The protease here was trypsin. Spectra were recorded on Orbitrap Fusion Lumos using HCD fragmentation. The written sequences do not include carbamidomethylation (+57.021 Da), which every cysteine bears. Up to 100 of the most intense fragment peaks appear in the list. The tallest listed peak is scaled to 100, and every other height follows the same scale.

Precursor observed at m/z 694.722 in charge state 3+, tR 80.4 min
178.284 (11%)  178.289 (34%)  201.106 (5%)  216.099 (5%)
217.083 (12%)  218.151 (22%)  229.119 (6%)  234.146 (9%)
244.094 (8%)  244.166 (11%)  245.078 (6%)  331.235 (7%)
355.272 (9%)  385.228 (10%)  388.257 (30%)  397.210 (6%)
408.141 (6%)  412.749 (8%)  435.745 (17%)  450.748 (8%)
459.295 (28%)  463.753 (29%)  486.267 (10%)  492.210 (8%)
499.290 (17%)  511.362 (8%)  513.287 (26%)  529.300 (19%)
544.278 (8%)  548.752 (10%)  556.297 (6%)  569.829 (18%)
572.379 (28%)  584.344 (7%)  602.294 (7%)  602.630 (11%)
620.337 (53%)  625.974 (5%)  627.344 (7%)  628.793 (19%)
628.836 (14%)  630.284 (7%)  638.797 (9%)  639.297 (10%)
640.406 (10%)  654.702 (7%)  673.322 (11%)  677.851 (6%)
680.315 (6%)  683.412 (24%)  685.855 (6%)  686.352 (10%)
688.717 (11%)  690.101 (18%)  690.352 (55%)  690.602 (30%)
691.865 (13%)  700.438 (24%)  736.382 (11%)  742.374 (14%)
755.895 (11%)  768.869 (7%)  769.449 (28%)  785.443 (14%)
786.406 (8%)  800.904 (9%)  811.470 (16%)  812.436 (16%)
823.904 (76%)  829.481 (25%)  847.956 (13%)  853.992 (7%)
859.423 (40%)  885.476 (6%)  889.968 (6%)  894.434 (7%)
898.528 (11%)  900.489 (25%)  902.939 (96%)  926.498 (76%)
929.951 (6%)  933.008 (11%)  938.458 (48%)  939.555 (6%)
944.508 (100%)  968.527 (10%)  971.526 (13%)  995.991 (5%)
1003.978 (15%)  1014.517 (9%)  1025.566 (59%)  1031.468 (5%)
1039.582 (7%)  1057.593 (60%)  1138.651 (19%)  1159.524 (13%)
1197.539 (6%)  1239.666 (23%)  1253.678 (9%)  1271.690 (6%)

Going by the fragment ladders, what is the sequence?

Taking the precursor at m/z 694.722 with its charge of 3+, we get a neutral mass of 2081.144 Da.

y series, C-terminal end first, starting from the mass of water plus a proton (19.018):
y2 218.151: +199.133 = a gap that fits A + K (order open)
y3 331.235: +113.084 = L/I
y4 388.257: +57.022 = G
y5 459.295: +71.038 = A
y6 572.379: +113.084 = L/I
y7 700.438: +128.059 = Q
y8 829.481: +129.043 = E
y9 944.508: +115.027 = D
y10 1057.593: +113.085 = L/I
y12 1271.690: +214.097 = a gap that fits D + V (order open)
From the final y ion to the full peptide (MH+): 810.46 = a stretch of undetermined residues

b ions read from the N-terminal end; the starting point is a proton (1.007):
b ion 355.272: +354.265 = a stretch of undetermined residues
b ion 584.344: +229.072 = a gap that fits D + N (order open)
b ion 683.412: +99.068 = V
b ion 811.470: +128.058 = Q
b ion 926.498: +115.028 = D
b ion 1025.566: +99.068 = V
b ion 1138.651: +113.085 = L/I
b ion 1253.678: +115.027 = D

Together the steps give [gap 354.265][gap 229.072]VQDVLDEQLAGL[gap 199.133], with each open stretch written as its mass. L = Leu or Ile.

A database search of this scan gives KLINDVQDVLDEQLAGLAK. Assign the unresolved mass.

354.265 Da is KLI, whose residues add up to 354.263.
229.072 Da is ND, whose residues add up to 229.070.
199.133 Da is AK, whose residues add up to 199.132.
The peptide's calculated mass is 2081.137 Da.

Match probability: 99%
Labelled peaks: y2 (218.151) | y3 (331.235) | y4 (388.257) | y5 (459.295) | y6 (572.379) | y7 (700.438) | y8 (829.481) | y9 (944.508) | y10 (1057.593) | y10(2+) (529.300) | y12 (1271.690) | b3 (355.272) | b5 (584.344) | b6 (683.412) | b7 (811.470) | b8 (926.498) | b8(2+) (463.753) | b9 (1025.566) | b9(2+) (513.287) | b10 (1138.651) | b10(2+) (569.829) | b11 (1253.678) | b11(2+) (627.344) | b12(2+) (691.865) | b13(2+) (755.895) | b14(2+) (812.436) | b15(2+) (847.956) | b17(2+) (933.008) | b18(2+) (968.527) | y10-H2O (1039.582) | p-H2O(3+) (688.717) | internal QD-CO (216.099) | internal DE-CO (217.083) | internal LD (229.119) | internal QD (244.094) | internal DE (245.078)